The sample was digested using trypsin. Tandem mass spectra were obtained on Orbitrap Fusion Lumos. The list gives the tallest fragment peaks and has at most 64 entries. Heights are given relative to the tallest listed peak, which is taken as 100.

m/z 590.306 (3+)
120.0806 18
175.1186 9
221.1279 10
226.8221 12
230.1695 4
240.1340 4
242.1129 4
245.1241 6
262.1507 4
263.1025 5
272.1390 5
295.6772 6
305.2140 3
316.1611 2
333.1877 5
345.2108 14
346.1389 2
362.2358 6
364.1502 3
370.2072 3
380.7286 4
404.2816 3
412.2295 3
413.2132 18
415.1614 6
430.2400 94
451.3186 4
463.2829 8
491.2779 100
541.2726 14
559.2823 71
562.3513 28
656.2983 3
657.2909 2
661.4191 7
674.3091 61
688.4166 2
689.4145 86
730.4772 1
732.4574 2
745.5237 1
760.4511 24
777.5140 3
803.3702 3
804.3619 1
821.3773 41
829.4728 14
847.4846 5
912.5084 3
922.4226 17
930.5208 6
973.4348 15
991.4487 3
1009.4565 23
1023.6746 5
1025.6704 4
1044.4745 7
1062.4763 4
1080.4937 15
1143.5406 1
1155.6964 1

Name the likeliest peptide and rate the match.
[+304.2071]-GEVVASTFDEPASR
Match confidence: 99%
Other possibilities: n/a

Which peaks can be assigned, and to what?
491.28 [b2] | 430.24 [y4] | 689.41 [b4] | 559.28 [y5] | 674.31 [y6] | 821.38 [y7] | 562.35 [a3] | 760.45 [b5] | 1009.46 [y9] | 413.21 [y4-NH3] | 120.08 [F immonium] | 922.42 [y8] | 1080.49 [y10] | 829.47 [b6-H2O] | 541.27 [y5-H2O] | 175.12 [y1] | 463.28 [a2] | 661.42 [a4] | 930.52 [b7-H2O] | 362.24 [b1] | 245.12 [y2-NH3] | 847.48 [b6] | 263.10 [int(FD)] | 333.19 [y3] | 262.15 [y2] | 1062.48 [y10-H2O] | 305.21 [cleaved tag] | 364.15 [int(TFD)] | 412.23 [y4-H2O] | 656.30 [y6-H2O] | 803.37 [y7-H2O] | 991.45 [y9-H2O] | 316.16 [y3-NH3] | 346.14 [int(TFD-H2O)] | 732.46 [a5]

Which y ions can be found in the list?
y1, y2, y3, y4, y5, y6, y7, y8, y9 and y10.

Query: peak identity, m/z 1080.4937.
m/z 1080.4937 is identified as y10, representing the last 10 residues (ASTFDEPASR), charge 1+.